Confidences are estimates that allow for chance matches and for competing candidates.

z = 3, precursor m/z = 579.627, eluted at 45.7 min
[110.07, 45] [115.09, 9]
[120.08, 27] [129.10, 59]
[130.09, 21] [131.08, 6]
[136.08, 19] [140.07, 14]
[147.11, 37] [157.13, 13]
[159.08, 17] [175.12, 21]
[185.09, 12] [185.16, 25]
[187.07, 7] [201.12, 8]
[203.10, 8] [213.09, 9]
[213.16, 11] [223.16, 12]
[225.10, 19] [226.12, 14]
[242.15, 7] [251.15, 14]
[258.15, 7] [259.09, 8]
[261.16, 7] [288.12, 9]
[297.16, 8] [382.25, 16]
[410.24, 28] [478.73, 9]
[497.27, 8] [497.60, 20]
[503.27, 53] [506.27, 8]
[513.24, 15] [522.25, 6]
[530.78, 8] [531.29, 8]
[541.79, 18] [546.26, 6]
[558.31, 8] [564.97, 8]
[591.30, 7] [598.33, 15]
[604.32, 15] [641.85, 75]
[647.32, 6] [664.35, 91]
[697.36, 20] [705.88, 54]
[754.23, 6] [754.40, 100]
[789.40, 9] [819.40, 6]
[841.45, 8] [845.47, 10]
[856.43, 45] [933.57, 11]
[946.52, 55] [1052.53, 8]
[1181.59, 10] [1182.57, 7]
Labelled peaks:
immonium F 120.08
y1-H2O 129.10
y1-NH3 130.09
a2 131.08
y1 147.11
b2 159.08
y2-NH3 201.12
b3 288.12
y10 2+ 530.78
y11 2+ 604.32
y7 789.40
Possible sequences:
- TGEEIFGTIGM(+15.99)RPNAK, probability 35%
Measured neutral mass: 1735.859 Da

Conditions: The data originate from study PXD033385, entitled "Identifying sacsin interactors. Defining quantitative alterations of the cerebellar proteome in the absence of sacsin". The study's record names Homo sapiens and Mus musculus. The sample: strain: C57BL/6; material: cerebellum; genotype: Sacs knockout; extract: whole tissue lysate (8 M urea); method: Orbitrap Exploris 480. Digestion: trypsin. The fragments were produced by HCD.